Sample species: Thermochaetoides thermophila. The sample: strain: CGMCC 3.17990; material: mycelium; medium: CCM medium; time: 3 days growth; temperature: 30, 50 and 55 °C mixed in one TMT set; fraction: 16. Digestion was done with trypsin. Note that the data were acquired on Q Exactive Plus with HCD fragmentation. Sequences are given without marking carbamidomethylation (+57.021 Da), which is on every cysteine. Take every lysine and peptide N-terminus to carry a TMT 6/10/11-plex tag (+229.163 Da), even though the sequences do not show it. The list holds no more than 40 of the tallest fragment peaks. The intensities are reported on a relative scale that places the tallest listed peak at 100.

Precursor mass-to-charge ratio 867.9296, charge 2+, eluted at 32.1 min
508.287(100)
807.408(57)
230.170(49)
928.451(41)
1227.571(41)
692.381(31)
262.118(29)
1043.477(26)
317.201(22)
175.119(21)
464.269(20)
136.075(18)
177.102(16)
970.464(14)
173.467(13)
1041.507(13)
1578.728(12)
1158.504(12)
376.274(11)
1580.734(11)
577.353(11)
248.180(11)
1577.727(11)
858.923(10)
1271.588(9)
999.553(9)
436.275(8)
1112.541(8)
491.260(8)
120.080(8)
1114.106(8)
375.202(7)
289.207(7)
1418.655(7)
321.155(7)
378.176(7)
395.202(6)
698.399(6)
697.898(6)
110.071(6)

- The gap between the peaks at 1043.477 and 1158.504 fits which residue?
  Gap 115.027: aspartate (D), residue mass 115.027.

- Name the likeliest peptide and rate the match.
  SFLDDYAADLGYR
Reliability: 99%

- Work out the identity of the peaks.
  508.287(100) [y4]
807.408(57) [b5]
230.170(49) [cleaved tag]
928.451(41) [y8]
1227.571(41) [b9]
692.381(31) [b4]
262.118(29) [none]
1043.477(26) [y9]
317.201(22) [b1]
175.119(21) [y1]
464.269(20) [b2]
136.075(18) [imm. Y]
177.102(16) [none]
970.464(14) [b6]
173.467(13) [none]
1041.507(13) [b7]
1578.728(12) [none]
1158.504(12) [y10]
376.274(11) [none]
1580.734(11) [none]
577.353(11) [b3]
248.180(11) [none]
1577.727(11) [none]
858.923(10) [p-H2O²⁺]
1271.588(9) [y11]
999.553(9) [none]
436.275(8) [a2]
1112.541(8) [b8]
491.260(8) [y4-NH3]
120.080(8) [imm. F]
1114.106(8) [none]
375.202(7) [none]
289.207(7) [a1]
1418.655(7) [y12]
321.155(7) [y2-NH3]
378.176(7) [y3-NH3]
395.202(6) [y3]
698.399(6) [none]
697.898(6) [none]
110.071(6) [none]

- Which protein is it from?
  Ubiquitin-like modifier-activating enzyme ATG7 (CTHT_0052280, G0SDM2, Chaetomium thermophilum), residues 202 to 214.

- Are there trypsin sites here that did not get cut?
  Zero.